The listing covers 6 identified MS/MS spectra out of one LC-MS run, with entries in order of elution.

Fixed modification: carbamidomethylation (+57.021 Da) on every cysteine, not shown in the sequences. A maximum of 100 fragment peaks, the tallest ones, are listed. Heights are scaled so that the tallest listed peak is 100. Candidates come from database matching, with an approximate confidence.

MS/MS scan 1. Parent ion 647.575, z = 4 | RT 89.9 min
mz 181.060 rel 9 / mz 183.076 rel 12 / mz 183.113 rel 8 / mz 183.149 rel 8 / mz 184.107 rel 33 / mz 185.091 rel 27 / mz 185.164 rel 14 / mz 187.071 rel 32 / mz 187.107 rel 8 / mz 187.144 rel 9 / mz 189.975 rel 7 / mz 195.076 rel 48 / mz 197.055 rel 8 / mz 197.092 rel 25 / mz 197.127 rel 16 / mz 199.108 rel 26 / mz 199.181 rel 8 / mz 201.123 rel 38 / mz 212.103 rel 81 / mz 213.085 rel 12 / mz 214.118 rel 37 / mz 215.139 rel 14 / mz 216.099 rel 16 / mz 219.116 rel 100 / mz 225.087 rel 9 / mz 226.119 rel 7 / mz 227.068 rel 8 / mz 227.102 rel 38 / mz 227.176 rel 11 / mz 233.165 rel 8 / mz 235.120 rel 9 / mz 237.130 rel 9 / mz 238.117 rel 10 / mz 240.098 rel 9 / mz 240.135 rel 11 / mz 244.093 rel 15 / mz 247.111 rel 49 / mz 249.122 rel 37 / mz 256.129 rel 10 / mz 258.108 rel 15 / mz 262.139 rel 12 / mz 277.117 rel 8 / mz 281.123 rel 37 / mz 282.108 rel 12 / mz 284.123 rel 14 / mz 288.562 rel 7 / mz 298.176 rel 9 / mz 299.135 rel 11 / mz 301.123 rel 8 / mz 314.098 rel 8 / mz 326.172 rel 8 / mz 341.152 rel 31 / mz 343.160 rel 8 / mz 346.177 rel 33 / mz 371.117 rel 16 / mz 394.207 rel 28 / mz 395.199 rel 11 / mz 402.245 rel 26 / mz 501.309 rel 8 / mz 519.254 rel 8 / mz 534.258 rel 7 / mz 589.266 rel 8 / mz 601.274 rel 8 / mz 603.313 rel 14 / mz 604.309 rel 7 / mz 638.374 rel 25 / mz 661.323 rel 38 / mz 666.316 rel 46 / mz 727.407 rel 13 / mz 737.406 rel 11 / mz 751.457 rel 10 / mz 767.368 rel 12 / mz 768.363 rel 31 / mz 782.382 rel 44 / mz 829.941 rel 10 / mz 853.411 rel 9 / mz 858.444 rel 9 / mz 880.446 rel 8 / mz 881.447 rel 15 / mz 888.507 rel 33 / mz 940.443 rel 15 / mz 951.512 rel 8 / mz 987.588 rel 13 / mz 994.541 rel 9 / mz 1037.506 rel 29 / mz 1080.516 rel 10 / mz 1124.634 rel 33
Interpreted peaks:
b2-64: 183.113
a2: 219.116
internal EGG: 244.093
b2: 247.111
internal EGP: 284.123
internal VNE: 343.160
b3: 346.177
y4: 402.245
y5: 501.309
b5: 589.266
y6: 638.374
y13(2+): 737.406
y7: 751.457
y15(2+): 829.941
y16(2+): 858.444
y8: 888.507
y9: 987.588
y10: 1124.634
Rank 1: M[+15.9949]VVNEGPEGGQSVYHVHLHVLGGR
Confidence: almost certain
Monoisotopic mass: 2586.2761 Da
Intensity explained: 25%
Backbone bonds with an ion: 13 of 23
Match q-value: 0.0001

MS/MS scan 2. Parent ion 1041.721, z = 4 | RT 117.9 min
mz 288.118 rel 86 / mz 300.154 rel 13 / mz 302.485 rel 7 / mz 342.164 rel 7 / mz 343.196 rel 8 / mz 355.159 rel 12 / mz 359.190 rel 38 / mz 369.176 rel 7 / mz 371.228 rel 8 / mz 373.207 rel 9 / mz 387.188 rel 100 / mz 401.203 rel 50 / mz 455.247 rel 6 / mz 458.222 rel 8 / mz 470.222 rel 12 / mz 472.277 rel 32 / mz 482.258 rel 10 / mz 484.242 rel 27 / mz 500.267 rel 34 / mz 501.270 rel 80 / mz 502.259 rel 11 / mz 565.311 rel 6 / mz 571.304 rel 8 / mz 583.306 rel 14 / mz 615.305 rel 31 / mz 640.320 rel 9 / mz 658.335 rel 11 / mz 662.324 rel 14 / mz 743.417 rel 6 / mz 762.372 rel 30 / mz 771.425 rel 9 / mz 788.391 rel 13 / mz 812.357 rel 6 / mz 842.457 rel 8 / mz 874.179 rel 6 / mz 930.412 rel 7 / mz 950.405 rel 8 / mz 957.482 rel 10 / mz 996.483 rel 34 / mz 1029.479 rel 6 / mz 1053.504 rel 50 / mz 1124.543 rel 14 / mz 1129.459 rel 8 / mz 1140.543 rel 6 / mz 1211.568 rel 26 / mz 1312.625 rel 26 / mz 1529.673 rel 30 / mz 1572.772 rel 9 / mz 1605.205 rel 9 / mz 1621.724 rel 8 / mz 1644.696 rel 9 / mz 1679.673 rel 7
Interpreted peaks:
internal TGE: 288.118
internal GEI: 300.154
internal TGLA: 343.196
internal PEQ: 355.159
a4: 359.190
b4-18: 369.176
b4: 387.188
internal TGEI: 401.203
a5: 472.277
b5-18: 482.258
y4-17: 484.242
b5: 500.267
y4: 501.270
b6-18: 583.306
y5: 615.305
b7-18: 640.320
b7: 658.335
y6: 762.372
b8: 771.425
b9: 842.457
b10: 957.482
y8: 996.483
y9: 1053.504
y10: 1124.543
y11: 1211.568
y12: 1312.625
y14: 1529.673
Rank 1: VTGEITGLADGEHGFHVHEFGDNTNGCTSAGPHFNPEQK
Confidence: highly likely
Monoisotopic mass: 4162.8464 Da
Intensity explained: 79%
Backbone bonds with an ion: 15 of 38
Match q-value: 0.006

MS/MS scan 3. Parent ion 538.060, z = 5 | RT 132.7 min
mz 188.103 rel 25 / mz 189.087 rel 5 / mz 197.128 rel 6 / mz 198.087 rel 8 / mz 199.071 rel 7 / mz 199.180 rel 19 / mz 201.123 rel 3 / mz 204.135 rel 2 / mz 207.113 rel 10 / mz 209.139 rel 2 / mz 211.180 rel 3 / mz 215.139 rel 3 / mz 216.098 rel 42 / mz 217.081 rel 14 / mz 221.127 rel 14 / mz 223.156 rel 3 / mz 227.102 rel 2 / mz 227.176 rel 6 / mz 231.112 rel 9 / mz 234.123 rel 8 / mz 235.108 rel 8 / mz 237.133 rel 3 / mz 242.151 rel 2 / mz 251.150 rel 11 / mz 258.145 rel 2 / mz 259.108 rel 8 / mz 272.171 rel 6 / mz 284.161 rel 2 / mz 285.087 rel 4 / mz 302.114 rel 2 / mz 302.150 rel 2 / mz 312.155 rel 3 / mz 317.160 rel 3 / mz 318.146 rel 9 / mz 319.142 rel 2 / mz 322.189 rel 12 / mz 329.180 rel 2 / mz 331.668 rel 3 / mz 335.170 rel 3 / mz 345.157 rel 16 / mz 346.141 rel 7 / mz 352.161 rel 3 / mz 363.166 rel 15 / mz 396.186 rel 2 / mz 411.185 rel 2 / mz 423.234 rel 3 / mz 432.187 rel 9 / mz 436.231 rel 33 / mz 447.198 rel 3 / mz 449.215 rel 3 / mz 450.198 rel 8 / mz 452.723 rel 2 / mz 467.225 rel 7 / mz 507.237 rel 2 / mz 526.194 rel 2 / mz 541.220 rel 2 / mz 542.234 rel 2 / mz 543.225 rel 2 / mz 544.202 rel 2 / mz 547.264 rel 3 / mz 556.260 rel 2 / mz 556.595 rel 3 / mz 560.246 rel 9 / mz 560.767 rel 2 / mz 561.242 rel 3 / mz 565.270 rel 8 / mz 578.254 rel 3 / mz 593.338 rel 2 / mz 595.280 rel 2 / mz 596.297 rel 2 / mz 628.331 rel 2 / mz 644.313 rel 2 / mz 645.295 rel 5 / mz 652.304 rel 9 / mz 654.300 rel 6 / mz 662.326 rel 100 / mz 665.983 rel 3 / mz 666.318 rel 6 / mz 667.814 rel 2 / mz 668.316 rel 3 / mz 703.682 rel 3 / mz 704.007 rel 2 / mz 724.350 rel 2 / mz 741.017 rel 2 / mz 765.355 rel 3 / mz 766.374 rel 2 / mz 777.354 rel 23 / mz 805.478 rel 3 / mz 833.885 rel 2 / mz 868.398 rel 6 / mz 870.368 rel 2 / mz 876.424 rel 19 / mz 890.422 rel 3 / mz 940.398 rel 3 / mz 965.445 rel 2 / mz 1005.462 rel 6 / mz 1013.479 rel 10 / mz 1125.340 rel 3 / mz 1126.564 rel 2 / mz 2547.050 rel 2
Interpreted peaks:
a2: 188.103
internal SE-28: 189.087
b2-18: 198.087
b2-17: 199.071
internal LS: 201.123
internal FS-28: 207.113
internal HV-28: 209.139
b2: 216.098
internal SE: 217.081
internal LH-28: 223.156
internal PE: 227.102
internal FS: 235.108
internal HV: 237.133
internal QL: 242.151
internal LH: 251.150
internal VDP: 312.155
y2: 322.189
internal SQL: 329.180
y5(2+): 331.668
a3: 335.170
b3-18: 345.157
b3-17: 346.141
internal HVD: 352.161
b3: 363.166
b4-18: 432.187
y3: 436.231
internal HVDP: 449.215
b4: 450.198
internal SELH: 467.225
y8(2+): 507.237
internal HCDK: 541.220
y4-18: 547.264
y13(3+): 556.260
y13(3+) 13C: 556.595
b5-18: 560.246
y4: 565.270
b5: 578.254
y5-18: 644.313
y5-17: 645.295
y5: 662.326
y16(3+): 665.983
y16(3+) 13C: 666.318
y17(3+): 703.682
y12(2+): 765.355
y6: 777.354
y13(2+): 833.885
y7: 876.424
y14(2+): 890.422
y8: 1013.479
y9: 1126.564
Rank 1: NTFSQLSELHCDKLHVDPENFR
Confidence: almost certain
Monoisotopic mass: 2685.2605 Da
Intensity explained: 71%
Backbone bonds with an ion: 16 of 21
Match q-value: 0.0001

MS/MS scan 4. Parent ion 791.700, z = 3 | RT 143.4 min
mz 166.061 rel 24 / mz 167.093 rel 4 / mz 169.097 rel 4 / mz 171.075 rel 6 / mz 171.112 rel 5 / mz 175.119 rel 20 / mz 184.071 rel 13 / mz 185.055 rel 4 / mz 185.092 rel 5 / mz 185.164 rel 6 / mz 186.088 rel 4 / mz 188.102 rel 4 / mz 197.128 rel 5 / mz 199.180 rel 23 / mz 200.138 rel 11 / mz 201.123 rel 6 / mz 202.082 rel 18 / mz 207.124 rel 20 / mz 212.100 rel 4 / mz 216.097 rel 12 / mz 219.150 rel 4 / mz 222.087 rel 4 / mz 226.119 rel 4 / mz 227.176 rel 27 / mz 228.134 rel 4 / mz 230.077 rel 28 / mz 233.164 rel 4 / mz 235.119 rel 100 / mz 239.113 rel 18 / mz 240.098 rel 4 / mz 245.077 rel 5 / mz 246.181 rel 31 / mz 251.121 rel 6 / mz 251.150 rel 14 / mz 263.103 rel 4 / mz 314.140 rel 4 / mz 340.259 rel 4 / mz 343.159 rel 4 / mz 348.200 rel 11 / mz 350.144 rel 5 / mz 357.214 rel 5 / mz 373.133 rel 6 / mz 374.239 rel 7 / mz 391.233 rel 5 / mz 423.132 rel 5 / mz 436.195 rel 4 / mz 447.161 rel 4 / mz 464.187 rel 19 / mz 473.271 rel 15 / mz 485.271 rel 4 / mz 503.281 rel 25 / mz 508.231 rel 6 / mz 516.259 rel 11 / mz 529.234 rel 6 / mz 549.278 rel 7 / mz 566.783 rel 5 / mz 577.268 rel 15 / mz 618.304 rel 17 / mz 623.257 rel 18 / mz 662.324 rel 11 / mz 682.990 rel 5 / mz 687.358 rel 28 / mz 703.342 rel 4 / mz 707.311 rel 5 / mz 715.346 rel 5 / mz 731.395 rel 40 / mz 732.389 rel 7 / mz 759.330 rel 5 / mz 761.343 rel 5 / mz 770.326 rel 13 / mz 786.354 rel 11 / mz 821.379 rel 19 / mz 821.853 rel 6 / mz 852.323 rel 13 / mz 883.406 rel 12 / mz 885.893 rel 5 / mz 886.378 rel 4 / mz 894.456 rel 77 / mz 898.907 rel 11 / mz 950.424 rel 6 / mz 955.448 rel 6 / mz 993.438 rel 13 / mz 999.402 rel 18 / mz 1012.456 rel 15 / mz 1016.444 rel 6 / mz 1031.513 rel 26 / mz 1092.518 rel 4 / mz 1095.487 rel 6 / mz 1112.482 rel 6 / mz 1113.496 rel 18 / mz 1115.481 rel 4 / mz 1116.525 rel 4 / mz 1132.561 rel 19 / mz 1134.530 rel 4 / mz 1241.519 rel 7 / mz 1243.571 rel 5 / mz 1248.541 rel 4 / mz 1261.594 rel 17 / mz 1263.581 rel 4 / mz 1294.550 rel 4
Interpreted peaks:
a2: 202.082
b2: 230.077
y2: 246.181
internal PHL: 348.200
internal DPH: 350.144
y3-17: 357.214
internal DEQ: 373.133
y3: 374.239
internal CDF: 423.132
a4: 436.195
b4-17: 447.161
b4: 464.187
y4-18: 485.271
y4: 503.281
internal PHLC: 508.231
y8(2+): 516.259
a5: 549.278
y9(2+): 566.783
b5: 577.268
y5: 618.304
internal PHLCD: 623.257
y16(3+): 682.990
y6: 731.395
internal PHLCDF: 770.326
b13(2+): 821.853
b7: 852.323
y7: 894.456
y14(2+): 898.907
y15(2+): 955.448
b8: 999.402
y8: 1031.513
b9: 1112.482
y9: 1132.561
b10: 1241.519
y10: 1261.594
Rank 1: NDPHLCDFIETHYLDEQVK
Confidence: almost certain
Monoisotopic mass: 2372.0743 Da
Intensity explained: 45%
Backbone bonds with an ion: 15 of 18
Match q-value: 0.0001

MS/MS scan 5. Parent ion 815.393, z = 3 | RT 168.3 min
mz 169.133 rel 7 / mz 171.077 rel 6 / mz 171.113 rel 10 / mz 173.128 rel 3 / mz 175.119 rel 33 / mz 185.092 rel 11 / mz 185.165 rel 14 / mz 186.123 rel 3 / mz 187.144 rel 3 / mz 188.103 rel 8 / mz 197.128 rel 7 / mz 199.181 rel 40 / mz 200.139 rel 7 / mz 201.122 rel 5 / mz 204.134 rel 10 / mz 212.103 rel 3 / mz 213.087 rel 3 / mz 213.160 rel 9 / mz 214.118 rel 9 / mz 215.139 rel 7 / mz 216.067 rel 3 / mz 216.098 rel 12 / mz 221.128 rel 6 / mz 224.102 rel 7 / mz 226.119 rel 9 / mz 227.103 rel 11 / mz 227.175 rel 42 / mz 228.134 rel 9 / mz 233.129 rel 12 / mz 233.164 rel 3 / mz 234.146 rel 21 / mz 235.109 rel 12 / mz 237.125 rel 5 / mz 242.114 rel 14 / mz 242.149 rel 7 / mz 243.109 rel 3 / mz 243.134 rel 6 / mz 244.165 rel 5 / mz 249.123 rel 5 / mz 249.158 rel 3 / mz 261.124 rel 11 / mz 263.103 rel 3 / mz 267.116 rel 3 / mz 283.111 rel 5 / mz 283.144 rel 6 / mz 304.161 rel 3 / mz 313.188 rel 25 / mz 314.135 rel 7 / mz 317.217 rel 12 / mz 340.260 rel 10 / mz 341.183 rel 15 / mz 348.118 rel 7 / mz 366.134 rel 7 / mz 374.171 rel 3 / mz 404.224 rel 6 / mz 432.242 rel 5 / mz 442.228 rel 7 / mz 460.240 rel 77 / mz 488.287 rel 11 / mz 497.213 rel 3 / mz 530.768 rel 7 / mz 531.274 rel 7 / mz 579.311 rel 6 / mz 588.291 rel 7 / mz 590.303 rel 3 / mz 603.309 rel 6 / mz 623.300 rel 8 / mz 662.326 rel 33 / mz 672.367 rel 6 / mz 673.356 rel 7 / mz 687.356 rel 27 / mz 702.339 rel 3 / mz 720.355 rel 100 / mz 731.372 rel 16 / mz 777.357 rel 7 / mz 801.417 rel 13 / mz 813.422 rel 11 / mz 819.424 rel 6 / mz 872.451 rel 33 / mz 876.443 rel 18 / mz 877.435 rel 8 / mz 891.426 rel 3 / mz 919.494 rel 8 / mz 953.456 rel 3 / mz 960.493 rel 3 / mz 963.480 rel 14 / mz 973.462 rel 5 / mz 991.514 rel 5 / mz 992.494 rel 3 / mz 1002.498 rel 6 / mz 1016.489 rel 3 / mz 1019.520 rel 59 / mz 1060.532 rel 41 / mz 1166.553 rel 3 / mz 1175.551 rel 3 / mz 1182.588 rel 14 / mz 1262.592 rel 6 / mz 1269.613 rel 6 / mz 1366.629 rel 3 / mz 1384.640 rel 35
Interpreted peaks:
internal VP-28: 169.133
internal PS: 185.092
b2: 186.123
internal VP: 197.128
internal DP: 213.087
internal EL-28: 215.139
internal PSG-18: 224.102
internal PE: 227.103
internal PY-28: 233.129
y2: 234.146
internal PSG: 242.114
internal EL: 243.134
internal PY: 261.124
internal PES: 314.135
internal PSGV: 341.183
internal PFE: 374.171
y4-18: 442.228
y4: 460.240
y10(2+): 530.768
y10(2+) 13C: 531.274
y5: 623.300
b6: 672.367
y6-18: 702.339
y6: 720.355
b7: 801.417
y7: 819.424
b8: 872.451
y8: 876.443
y9: 963.480
b9-17: 1002.498
b9: 1019.520
y10: 1060.532
y11: 1175.551
b10: 1182.588
y12: 1262.592
b11: 1269.613
b12-18: 1366.629
b12: 1384.640
Rank 1: KGPFELEAFYSDPSGVPYPESK
Confidence: almost certain
Monoisotopic mass: 2443.1584 Da
Intensity explained: 53%
Backbone bonds with an ion: 15 of 21
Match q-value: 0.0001

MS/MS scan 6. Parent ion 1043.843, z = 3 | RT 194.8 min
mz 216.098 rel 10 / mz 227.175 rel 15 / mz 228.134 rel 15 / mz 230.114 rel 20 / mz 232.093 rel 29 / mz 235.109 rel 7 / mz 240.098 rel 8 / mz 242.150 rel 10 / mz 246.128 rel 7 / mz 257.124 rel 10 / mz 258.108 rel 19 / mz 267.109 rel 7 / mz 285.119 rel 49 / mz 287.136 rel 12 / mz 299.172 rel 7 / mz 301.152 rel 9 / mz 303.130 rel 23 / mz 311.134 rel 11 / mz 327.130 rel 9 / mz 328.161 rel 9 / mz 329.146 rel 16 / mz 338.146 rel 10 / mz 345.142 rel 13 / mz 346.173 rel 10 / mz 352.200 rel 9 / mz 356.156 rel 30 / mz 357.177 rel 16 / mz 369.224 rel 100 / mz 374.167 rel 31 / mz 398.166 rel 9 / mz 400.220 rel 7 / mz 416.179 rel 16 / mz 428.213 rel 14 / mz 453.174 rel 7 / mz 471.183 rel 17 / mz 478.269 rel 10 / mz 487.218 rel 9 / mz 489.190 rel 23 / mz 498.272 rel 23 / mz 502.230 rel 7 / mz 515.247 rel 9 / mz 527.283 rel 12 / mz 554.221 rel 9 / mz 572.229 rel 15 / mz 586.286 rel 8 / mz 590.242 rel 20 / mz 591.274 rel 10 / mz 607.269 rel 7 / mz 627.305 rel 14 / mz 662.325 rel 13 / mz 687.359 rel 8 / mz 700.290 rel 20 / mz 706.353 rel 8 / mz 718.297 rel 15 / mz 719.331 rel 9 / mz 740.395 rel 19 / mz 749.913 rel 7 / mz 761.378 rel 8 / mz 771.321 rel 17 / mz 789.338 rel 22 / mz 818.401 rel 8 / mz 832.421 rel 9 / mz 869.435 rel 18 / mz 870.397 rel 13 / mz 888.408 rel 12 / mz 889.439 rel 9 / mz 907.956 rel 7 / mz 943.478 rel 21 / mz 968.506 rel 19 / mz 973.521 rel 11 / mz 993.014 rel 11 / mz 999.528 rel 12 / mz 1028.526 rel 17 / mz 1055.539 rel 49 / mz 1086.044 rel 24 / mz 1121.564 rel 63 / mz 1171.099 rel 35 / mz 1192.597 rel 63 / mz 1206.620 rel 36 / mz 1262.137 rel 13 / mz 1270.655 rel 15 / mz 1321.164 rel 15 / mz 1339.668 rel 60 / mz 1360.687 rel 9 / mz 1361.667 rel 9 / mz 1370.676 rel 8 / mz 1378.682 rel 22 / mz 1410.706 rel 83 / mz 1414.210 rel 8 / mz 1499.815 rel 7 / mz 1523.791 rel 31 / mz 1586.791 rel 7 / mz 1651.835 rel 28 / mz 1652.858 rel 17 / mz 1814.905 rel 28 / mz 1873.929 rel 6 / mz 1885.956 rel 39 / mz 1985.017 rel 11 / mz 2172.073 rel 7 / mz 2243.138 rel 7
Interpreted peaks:
internal GSA: 216.098
internal TQ: 230.114
b3: 232.093
internal AY: 235.109
internal QL: 242.150
internal AAD: 258.108
b4-18: 285.119
internal GSAA: 287.136
internal QAV: 299.172
internal TQA: 301.152
b4: 303.130
internal DTQ-18: 327.130
internal DTQ: 345.142
a5: 346.173
y3-17: 352.200
b5-18: 356.156
internal AVAD: 357.177
y3: 369.224
b5: 374.167
internal TQAV: 400.220
internal ADTQ: 416.179
b6-18: 471.183
b6: 489.190
y4: 498.272
b7-18: 572.229
b7: 590.242
y5: 627.305
b8-18: 700.290
b8: 718.297
y6: 740.395
b9-18: 771.321
b9: 789.338
y7: 869.435
b10-18: 870.397
b10: 888.408
y15(2+): 907.956
y16(2+): 943.478
y8: 968.506
y17(2+): 993.014
y18(2+): 1028.526
y9: 1055.539
y19(2+): 1086.044
y20(2+): 1121.564
y21(2+): 1171.099
y10: 1192.597
y22(2+): 1206.620
y23-17(2+): 1262.137
y23(2+): 1270.655
y24(2+): 1321.164
y11: 1339.668
y25(2+): 1378.682
y12: 1410.706
y26(2+): 1414.210
y13: 1523.791
y14: 1651.835
y15: 1814.905
y16: 1885.956
y17: 1985.017
Rank 1: SGSAADTQAVADAVAYQLAFHSVELEEPPR
Confidence: almost certain
Monoisotopic mass: 3128.5051 Da
Intensity explained: 78%
Backbone bonds with an ion: 25 of 29
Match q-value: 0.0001

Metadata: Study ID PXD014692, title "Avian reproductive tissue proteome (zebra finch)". The sample derives from Taeniopygia guttata. Gonads dounced in RIPA buffer, 150 µg protein run on NuPAGE gel, 4 molecular-weight fractions per sample, in-gel trypsin digestion, StageTip desalting; EASY-nLC 1200 C18 215-min gradient, Q Exactive HF Top20 DDA, MaxQuant LFQ. Sample conditions: run type: fraction series; extract: RIPA buffer protein extract, SDS-PAGE in-gel tryptic digest. Enzyme: trypsin. Fragmentation was carried out by HCD.